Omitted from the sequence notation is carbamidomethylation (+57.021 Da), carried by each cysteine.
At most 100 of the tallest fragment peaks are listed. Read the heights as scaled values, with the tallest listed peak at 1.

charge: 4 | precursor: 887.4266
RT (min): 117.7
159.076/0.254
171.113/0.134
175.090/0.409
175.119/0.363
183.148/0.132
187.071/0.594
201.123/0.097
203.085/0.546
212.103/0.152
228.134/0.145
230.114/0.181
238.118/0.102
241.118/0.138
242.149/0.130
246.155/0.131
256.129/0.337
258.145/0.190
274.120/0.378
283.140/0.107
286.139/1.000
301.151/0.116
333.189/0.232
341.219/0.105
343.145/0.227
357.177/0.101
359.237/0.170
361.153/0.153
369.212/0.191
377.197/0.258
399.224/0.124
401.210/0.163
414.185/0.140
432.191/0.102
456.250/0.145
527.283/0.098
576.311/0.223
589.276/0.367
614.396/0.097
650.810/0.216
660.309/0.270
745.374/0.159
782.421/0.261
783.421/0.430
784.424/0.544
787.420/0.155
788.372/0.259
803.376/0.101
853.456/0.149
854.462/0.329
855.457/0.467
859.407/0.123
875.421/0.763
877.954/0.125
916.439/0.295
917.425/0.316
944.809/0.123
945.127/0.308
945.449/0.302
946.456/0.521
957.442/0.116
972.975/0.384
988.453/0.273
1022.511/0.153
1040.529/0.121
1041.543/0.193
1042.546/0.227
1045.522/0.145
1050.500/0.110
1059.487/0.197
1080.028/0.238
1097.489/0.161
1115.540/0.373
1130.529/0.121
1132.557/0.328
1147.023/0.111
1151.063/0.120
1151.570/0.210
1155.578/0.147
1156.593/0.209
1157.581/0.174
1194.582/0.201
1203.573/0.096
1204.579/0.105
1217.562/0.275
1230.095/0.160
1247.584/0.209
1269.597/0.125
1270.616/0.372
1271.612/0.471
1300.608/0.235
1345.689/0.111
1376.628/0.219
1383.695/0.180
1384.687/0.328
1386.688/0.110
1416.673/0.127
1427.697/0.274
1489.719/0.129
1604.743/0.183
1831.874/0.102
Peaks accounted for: nothing assigned
Sequences that fit: unknown

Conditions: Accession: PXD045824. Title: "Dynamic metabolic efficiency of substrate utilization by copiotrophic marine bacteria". The study's record names Alteromonas macleodii and Ruegeria pomeroyi DSS-3. Sample details: strain: DSS-3; material: cells; medium: acetate. The protein sample was treated with trypsin for digestion. The data come from Orbitrap Fusion.